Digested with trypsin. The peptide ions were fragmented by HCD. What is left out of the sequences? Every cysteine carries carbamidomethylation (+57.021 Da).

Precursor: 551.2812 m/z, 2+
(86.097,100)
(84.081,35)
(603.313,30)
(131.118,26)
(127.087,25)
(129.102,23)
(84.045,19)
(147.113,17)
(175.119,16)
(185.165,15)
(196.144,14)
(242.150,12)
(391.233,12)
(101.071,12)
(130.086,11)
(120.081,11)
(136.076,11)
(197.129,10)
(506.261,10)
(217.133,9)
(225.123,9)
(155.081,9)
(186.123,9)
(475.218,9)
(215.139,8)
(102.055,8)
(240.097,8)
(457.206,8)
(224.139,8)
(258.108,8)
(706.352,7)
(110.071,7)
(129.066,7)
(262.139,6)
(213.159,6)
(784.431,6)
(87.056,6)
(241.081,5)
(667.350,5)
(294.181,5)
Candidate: LQEQPPFDK
Confidence: 0.99
Mass error: -2.2 ppm
Matched intensity: 57%
Backbone bonds with an ion: 5 of 8
Residues whose order the peaks leave open: L1-Q2, E3-Q4, P6-F7
Matched peaks: imm. E-H2O = 84.045, imm. K-NH3 = 84.081, imm. L/I = 86.097, imm. Q = 101.071, imm. E = 102.055, imm. F = 120.081, y1-H2O = 129.102, y1-NH3 = 130.086, y1 = 147.113, b2-H2O = 224.139, b2-NH3 = 225.123, b2 = 242.150, y2 = 262.139, int PPFD = 457.206, y4 = 506.261, y5 = 603.313